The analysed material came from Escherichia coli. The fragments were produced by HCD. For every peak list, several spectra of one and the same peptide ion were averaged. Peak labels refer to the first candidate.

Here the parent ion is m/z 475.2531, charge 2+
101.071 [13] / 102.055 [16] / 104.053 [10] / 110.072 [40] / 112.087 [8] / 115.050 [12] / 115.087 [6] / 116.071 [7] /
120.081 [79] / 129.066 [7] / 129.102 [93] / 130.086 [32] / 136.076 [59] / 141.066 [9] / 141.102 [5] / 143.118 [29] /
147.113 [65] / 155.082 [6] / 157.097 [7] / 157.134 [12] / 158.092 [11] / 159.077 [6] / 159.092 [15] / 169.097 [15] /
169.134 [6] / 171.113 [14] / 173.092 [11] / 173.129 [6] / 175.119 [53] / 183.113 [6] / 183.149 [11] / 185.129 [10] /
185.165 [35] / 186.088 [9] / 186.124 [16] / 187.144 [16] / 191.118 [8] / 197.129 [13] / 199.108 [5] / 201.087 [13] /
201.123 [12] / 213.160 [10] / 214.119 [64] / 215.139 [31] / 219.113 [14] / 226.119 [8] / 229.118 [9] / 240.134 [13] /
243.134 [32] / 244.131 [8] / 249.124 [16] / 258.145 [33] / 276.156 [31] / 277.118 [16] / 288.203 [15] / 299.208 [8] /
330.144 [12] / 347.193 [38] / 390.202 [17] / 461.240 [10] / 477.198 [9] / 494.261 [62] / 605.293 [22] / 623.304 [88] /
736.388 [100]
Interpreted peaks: {"102.055": "Imm-E", "115.050": "b2", "120.081": "Imm-F", "129.102": "y1-H2O", "130.086": "y1-NH3", "147.113": "y1", "157.097": "internal-GV", "173.092": "internal-AE-CO", "185.165": "internal-VI-CO", "186.124": "a3", "191.118": "internal-FA-CO", "201.087": "internal-AE", "213.160": "internal-VI", "214.119": "b3", "215.139": "internal-IE-CO", "219.113": "internal-FA", "243.134": "internal-IE", "249.124": "internal-EF-CO", "258.145": "y2-H2O", "276.156": "y2", "277.118": "internal-EF", "347.193": "y3", "390.202": "internal-IEF", "461.240": "internal-IEFA", "477.198": "internal-EFAE", "494.261": "y4", "605.293": "y5-H2O", "623.304": "y5", "736.388": "y6"}
Match: GGVIEFAEK
ID confidence: 0.99
Molecular formula: C43H68N10O14
Calculated mass: 948.4916 Da
Bond coverage: 7 of 8
Organism: Escherichia coli